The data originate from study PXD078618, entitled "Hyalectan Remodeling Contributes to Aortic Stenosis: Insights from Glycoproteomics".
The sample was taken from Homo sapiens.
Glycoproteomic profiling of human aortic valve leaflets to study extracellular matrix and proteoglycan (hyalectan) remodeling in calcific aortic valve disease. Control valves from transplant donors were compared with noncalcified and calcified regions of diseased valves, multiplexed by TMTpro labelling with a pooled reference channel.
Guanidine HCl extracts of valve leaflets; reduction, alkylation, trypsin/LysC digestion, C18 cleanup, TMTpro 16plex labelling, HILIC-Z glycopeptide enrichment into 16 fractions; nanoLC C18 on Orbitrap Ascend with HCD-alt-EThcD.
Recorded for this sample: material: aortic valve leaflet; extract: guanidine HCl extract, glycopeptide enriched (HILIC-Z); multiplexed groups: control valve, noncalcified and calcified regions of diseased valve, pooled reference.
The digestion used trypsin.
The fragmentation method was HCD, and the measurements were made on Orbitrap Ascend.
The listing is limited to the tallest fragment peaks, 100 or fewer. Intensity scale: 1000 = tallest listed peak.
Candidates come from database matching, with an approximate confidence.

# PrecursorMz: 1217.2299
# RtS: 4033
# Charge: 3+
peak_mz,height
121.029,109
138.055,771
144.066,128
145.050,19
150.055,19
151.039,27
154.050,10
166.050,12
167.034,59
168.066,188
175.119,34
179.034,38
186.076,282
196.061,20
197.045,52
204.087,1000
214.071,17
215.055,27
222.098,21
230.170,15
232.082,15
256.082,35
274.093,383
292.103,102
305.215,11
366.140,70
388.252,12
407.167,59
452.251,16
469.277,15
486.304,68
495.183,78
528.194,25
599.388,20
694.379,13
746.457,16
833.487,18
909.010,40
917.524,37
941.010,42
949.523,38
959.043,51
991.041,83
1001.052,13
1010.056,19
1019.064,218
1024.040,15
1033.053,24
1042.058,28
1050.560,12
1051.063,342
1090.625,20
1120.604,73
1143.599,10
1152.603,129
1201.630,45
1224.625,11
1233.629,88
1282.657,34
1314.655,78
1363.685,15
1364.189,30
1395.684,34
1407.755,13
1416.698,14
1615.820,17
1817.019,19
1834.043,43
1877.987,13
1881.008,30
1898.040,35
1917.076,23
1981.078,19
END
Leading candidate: [TMTpro]-M[Oxidation]IEN[Glycan:HexNAc4Hex4NeuAc1]GSLSFLPTLR 0.90
Elemental formula: C145[13C]7H250N24[15N]2O73S; Monoisotopic mass: 3648.6546 Da; Share of listed intensity explained: 68%; Backbone bonds with an ion: 8 of 13; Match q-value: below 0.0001; Species: Homo sapiens; Measured neutral mass: 3648.668 Da
Explained peaks:
204.087: HexNAc
138.055: HexNAc fragment
274.093: NeuAc-H2O
1051.063: Y1++
186.076: HexNAc-H2O
168.066: HexNAc-2H2O
144.066: HexNAc fragment
292.103: NeuAc
1233.629: Y3++
1314.655: Y4++
366.140: HexHexNAc
486.304: y4
949.523: Y0++
1898.040: Y0
175.119: y1
1395.684: Y5++
528.194: Hex2HexNAc
599.388: y5
1090.625: y10
833.487: y7
452.251: b1
746.457: y6
469.277: y4-NH3
694.379: b3
305.215: whole tag